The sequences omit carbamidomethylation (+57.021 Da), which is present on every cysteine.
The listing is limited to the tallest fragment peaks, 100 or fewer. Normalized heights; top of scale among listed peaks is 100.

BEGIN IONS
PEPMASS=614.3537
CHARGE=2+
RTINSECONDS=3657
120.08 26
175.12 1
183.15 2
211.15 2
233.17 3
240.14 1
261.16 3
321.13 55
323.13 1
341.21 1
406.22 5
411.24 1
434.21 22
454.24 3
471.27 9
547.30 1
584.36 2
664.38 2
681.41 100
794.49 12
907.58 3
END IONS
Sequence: (+42.01)-MFLLPLPAAGR
Probability correct: 0.99
Calculated mass: 1226.6846 Da
Precursor mass error: +6.8 ppm
What each peak is: 681.41 y7 | 321.13 b2 | 120.08 imm(F) | 434.21 b3 | 794.49 y8 | 471.27 y5 | 406.22 a3 | 261.16 FL internal | 907.58 y9 | 454.24 y5-NH3 | 233.17 FL-CO internal | 664.38 y7-NH3 | 211.15 LP internal | 183.15 LP-CO internal | 584.36 y6 | 175.12 y1 | 341.21 y7²⁺ | 240.14 PAA internal | 547.30 b4

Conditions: Organism(s): Homo sapiens. The protease used was trypsin. The experiment used HCD for fragmentation.